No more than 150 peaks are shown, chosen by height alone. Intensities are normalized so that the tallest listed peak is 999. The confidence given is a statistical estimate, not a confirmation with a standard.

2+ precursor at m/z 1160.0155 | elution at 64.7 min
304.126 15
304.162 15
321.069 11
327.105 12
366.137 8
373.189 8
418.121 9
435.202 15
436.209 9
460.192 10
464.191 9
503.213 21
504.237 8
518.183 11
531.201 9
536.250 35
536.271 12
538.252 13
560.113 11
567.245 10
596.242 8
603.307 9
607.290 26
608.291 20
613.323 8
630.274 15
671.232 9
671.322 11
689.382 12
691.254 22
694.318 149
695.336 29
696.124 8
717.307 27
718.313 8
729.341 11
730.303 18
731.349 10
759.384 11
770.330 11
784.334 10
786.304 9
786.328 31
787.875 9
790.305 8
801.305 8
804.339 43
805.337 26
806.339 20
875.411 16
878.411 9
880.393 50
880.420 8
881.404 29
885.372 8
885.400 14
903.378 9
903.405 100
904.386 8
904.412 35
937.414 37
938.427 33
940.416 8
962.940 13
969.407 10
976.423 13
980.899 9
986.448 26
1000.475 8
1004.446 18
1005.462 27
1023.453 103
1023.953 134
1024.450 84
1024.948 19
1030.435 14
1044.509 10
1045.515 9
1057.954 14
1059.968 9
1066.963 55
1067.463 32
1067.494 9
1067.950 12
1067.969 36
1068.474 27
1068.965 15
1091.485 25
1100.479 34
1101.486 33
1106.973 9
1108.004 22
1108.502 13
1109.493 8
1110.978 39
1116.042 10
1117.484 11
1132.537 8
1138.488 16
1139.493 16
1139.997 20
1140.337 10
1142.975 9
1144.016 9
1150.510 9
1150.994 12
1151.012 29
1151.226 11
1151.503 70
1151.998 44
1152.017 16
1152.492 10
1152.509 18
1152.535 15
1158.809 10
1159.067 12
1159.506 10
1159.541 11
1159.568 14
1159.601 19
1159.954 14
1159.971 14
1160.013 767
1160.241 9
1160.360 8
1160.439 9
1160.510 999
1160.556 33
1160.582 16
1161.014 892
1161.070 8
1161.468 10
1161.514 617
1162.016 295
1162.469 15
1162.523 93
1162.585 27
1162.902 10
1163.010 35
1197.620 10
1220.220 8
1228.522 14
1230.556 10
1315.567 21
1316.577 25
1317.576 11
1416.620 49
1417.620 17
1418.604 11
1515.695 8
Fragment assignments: 304.162 is y2 +ER, 435.202 is y3 +M, 536.250 is y4 +T, 607.290 is y5 +A, 694.318 is y6 +S, 880.393 is y7 +W, 937.414 is y8 +G, 1100.479 is y9 +Y, 1228.522 is y10 +Q, 1315.567 is y11 +S, 1416.620 is y12 +T, 1515.695 is y13 +V, 1023.453 is y17^2, 1066.963 is y18^2 +S, 691.254 is b6, 804.339 is b7 +I, 903.405 is b8 +V, 1004.446 is b9 +T, 1091.485 is b10 +S, 1057.954 is y18-H2O^2, 786.328 is b7-H2O, 885.400 is b8-H2O, 986.448 is b9-H2O, 875.411 is a8, 1151.012 is precursor-H2O^2, 1151.503 is precursor-NH3^2, 1160.013 is precursor^2, 321.069 is internal-C(+57.02)C(+57.02), 373.189 is internal-C(+57.02)IV, 418.121 is internal-PC(+57.02)C(+57.02), 630.274 is internal-PC(+57.02)C(+57.02)IV, 436.209 is y3 13C, 608.291 is y5 13C, 805.337 is b7 13C, 806.339 is b7 13C2, 881.404 is y7 13C, 904.412 is b8 13C, 1023.953 is y17^2 13C, 1024.450 is y17^2 13C2, 1024.948 is y17^2 13C3, 1067.463 is y18^2 13C, 1067.969 is y18^2 13C2, 1068.474 is y18^2 13C3, 1101.486 is y9 13C, 1151.998 is precursor-NH3^2 13C, 1152.492 is precursor-NH3^2 13C2, 1152.509 is precursor-NH3^2 13C2, 1316.577 is y11 13C, 1317.576 is y11 13C2, 1417.620 is y12 13C
Top candidate: VSSPC(+57.02)C(+57.02)IVTSQYGWSATMER (very strong)
Precursor mass error: +1.5 ppm; Bonds covered: 15 of 19; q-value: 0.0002; Cleavage: one end was not made by the enzyme; Order taken from the database: V1-S2, P4-C6, E19-R20

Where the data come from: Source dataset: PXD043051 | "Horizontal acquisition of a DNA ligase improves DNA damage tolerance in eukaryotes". The sample was prepared from Adineta vaga. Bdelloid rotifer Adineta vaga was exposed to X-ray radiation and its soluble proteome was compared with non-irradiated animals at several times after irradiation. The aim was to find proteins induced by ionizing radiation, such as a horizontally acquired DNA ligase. The protein sample was treated with trypsin for digestion. Tandem mass spectra were obtained on timsTOF Pro.